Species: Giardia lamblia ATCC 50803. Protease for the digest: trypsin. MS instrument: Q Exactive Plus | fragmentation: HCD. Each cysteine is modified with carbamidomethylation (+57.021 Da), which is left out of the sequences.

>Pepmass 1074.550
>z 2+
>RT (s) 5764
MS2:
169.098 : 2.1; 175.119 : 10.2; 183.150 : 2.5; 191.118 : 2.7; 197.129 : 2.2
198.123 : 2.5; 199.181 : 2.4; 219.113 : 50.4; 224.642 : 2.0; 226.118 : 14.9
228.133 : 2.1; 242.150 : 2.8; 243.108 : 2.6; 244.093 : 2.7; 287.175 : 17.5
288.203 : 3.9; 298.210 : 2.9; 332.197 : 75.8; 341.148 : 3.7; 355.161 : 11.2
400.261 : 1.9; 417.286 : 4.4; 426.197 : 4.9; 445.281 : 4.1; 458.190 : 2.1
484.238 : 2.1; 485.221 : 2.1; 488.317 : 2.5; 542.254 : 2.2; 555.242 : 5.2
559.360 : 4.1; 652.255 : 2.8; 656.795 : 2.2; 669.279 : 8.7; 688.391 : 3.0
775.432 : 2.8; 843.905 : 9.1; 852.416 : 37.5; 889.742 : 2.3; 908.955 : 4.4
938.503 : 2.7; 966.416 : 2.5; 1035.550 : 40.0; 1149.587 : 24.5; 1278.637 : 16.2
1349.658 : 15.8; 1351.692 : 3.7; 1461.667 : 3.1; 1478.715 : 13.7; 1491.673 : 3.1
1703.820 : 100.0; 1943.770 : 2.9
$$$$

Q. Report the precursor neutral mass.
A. The value is 2147.085 Da, the product of (m/z − 1.00728) and 2.

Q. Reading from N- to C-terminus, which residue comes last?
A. Arginine [R].

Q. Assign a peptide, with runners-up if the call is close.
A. FALLPQEAENPYSEASILR (confidence 99%)

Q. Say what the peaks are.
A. {"175.119": "y1", "288.203": "y2", "488.317": "y4", "559.360": "y5", "688.391": "y6", "775.432": "y7", "938.503": "y8", "1035.550": "y9", "1149.587": "y10", "1278.637": "y11", "1349.658": "y12", "1478.715": "y13", "1703.820": "y15", "852.416": "y15++", "908.955": "y16++", "219.113": "b2", "332.197": "b3", "445.281": "b4", "1461.667": "y13-NH3", "843.905": "y15-NH3++", "191.118": "a2", "417.286": "a4", "198.123": "int(PQ-CO)", "226.118": "int(PQ)", "244.093": "int(EN)", "298.210": "int(ALL)", "341.148": "int(ENP)", "355.161": "int(PQE)", "426.197": "int(PQEA)", "458.190": "int(QEAE)", "555.242": "int(PQEAE)", "669.279": "int(PQEAEN)"}

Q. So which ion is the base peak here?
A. mz=1703.820; ion=y15; description=the last 15 residues (PQEAENPYSEASILR), charge 1+

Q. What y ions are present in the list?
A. y1, y2, y4, y5, y6, y7, y8, y9, y10, y11, y12, y13, y15 and y16.

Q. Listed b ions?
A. b2, b3 and b4.

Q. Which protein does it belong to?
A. Sec1 (GL50803_0015104, A0A644FC05, Giardia intestinalis), residues 146 to 164.